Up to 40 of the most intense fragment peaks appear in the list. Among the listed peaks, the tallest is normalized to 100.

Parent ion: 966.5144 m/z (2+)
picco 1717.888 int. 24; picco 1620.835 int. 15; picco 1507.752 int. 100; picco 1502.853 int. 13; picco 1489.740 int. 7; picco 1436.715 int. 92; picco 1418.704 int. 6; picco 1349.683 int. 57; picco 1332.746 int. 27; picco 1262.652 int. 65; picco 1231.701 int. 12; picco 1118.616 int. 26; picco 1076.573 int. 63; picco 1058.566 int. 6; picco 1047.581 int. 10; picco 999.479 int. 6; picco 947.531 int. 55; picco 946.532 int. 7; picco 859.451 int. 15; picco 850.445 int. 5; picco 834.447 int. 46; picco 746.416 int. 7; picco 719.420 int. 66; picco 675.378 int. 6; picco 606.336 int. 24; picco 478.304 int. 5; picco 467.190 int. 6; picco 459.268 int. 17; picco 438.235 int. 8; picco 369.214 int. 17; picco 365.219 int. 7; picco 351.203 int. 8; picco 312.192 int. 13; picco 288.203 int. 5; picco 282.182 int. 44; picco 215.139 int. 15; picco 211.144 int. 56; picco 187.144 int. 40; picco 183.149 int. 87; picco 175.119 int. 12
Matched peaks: y1 = 175.119; internal LP-28 = 183.149; a2 = 187.144; internal LP = 211.144; b2 = 215.139; internal PIA = 282.182; y2 = 288.203; b3 = 312.192; internal PIAS = 369.214; y4 = 459.268; b5-18 = 478.304; y5 = 606.336; y6 = 719.420; y7 = 834.447; y15-18^2 = 850.445; y15^2 = 859.451; y8 = 947.531; y9-18 = 1058.566; y9 = 1076.573; y10 = 1262.652; y11 = 1349.683; y12-18 = 1418.704; y12 = 1436.715; y13-18 = 1489.740; y13 = 1507.752; y14 = 1620.835; y15 = 1717.888
Best match: TLPIASSWEIDLFGNLR (0.99)
PTMs: none; Chemical formula: C89H138N22O26; Mass error: -0.5 ppm; Cleavages seen: 14 of 16; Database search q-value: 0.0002; Termini: one end was not made by the enzyme

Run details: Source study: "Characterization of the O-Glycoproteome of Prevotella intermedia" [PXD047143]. The analysed material came from Prevotella intermedia ATCC 25611 = DSM 20706. Conditions of this sample: strain: ATCC 25611. The digest was prepared with trypsin. Instrument for these spectra: Orbitrap Fusion Lumos.